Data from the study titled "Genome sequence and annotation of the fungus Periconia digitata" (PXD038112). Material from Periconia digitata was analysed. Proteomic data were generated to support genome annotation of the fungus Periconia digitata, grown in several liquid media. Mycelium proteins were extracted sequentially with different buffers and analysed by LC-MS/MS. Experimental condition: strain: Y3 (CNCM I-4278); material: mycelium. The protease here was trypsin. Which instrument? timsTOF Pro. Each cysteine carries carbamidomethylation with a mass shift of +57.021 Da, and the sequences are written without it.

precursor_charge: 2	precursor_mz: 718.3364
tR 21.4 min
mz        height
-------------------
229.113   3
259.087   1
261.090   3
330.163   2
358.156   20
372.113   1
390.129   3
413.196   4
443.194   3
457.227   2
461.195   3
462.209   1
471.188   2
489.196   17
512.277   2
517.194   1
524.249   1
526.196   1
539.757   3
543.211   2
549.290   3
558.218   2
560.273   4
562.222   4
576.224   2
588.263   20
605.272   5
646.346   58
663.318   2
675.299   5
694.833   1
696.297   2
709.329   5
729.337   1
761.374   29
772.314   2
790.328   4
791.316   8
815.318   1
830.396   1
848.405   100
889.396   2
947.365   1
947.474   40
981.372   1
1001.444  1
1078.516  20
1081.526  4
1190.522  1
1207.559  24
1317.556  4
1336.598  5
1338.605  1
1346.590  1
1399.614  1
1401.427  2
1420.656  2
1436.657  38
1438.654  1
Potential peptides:
#1 VEEMVSDPSSSLR (99%)
Mods: none | Molecular formula: C58H98N16O24S | Monoisotopic mass: 1434.6661 Da | Precursor mass error: -5.4 ppm | Explained intensity: 77% | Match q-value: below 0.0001 | Species: Periconia digitata | Residues the ladder does not order: S9-R13
Annotation: b2 229.113 | int EM 261.090 | a3 330.163 | b3 358.156 | int EEM 390.129 | b4-H2O 471.188 | b4 489.196 | y10++ 539.757 | y5 549.290 | a5 560.273 | b5 588.263 | y6 646.346 | b6 675.299 | parent-H2O++ 709.329 | y7 761.374 | b7-H2O 772.314 | b7 790.328 | y8-H2O 830.396 | y8 848.405 | y9 947.474 | y10 1078.516 | y11-NH3 1190.522 | y11 1207.559 | y12 1336.598